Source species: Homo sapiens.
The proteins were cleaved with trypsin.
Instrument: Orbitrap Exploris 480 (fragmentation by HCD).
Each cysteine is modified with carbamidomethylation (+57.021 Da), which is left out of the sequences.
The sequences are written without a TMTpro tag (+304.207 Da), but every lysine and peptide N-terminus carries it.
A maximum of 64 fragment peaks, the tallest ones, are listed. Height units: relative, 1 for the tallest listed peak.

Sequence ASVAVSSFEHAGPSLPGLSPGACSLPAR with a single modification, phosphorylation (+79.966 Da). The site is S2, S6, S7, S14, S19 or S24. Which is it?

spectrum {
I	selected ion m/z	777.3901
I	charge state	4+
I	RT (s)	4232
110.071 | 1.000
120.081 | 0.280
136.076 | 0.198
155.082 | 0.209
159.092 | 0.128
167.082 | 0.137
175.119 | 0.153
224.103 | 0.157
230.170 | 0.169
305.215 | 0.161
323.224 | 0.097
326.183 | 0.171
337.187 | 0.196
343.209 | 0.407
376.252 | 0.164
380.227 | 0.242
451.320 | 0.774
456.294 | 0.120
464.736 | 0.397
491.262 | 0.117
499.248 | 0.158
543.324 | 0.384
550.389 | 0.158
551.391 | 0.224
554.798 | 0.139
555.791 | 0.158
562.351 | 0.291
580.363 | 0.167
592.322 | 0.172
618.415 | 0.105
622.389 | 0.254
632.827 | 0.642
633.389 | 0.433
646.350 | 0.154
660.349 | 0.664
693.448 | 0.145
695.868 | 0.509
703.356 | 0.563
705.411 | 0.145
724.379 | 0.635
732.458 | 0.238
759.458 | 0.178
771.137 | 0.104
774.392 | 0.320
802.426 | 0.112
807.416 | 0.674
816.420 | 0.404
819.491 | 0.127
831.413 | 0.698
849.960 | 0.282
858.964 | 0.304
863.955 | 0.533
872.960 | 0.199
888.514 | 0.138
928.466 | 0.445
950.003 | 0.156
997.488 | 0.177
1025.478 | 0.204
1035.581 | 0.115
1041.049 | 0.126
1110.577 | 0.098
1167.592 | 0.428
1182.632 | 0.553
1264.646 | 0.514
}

Fits S19, not S14: b14++ at 816.420, b15++ at 872.960 and b17++ at 950.003. Placement on S19 fits y6 at 703.356, y8 at 831.413 and y9 at 928.466; placement on S24 does not. A modification at S19 accounts for b10++ at 660.349, b12++ at 724.379 and b9 at 1182.632, whereas one at S7 does not. The site of modification is S19; the peptide is ASVAVSSFEHAGPSLPGLS[Phospho]PGACSLPAR.

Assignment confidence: 99%
Fragment matches:
175.119: y1
343.209: y3
456.294: y4
543.324: y5
703.356: y6
774.392: y7
831.413: y8
928.466: y9
464.736: y9++
376.252: b1
562.351: b3
633.389: b4
732.458: b5
819.491: b6
1182.632: b9
660.349: b10++
695.868: b11++
724.379: b12++
816.420: b14++
872.960: b15++
950.003: b17++
326.183: y3-NH3
997.488: y10-H3PO4
499.248: y10-H3PO4++
1110.577: y11-H3PO4
555.791: y11-H3PO4++
1167.592: y12-H3PO4
1264.646: y13-H3PO4
632.827: y13-H3PO4++
888.514: b7-H2O
1035.581: b8-H2O
807.416: b14-H2O++
863.955: b15-H2O++
1041.049: b19-H3PO4++
155.082: internal-GP
110.071: Imm-H
120.081: Imm-F
305.215: intact tag